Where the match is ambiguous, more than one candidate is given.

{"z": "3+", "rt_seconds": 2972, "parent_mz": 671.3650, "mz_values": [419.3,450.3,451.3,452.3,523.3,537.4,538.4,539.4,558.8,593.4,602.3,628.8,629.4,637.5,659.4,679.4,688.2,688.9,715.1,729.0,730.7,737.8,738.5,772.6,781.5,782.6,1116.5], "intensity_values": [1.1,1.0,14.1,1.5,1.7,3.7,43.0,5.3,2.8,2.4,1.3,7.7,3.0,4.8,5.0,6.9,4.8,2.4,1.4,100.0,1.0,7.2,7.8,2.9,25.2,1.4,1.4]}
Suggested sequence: (+304.21)-NPLGDDEASATVSK(+304.21)
Certainty: almost certain
Modified residues: a TMTpro tag on the N-terminus and a TMTpro tag on K14; Elemental formula: C73[13C]14H144N18[15N]4O31; Monoisotopic mass: 2011.0719 Da; Matched intensity: 93%; Cleavages seen: 7 of 13; Precursor neutral mass: 2011.073 Da
Annotation: 451.3 = y1, 538.4 = y2, 637.5 = y3, 738.5 = y4, 419.3 = b1, 629.4 = b3, 1116.5 = b8, 558.8 = b8++, 688.2 = b11++, 737.8 = b12++, 781.5 = b13++, 593.4 = b9-H2O++, 628.8 = b10-H2O++, 679.4 = b11-H2O++, 729.0 = b12-H2O++, 772.6 = b13-H2O++, 452.3 = y1 M+1, 539.4 = y2 M+1

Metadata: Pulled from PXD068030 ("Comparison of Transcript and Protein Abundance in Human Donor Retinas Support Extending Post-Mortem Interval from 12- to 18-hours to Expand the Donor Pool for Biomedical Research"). The sample is from Homo sapiens. The sample: material: retina (macular punch inferior to fovea); mixed in multiplex: post-mortem interval 12 h and 18 h, 7 donors; fraction: high pH fraction 21% acetonitrile. Protein cleavage by trypsin. Acquired on Orbitrap Eclipse with CID. MS2 resolution: low (0.5 m/z tolerance).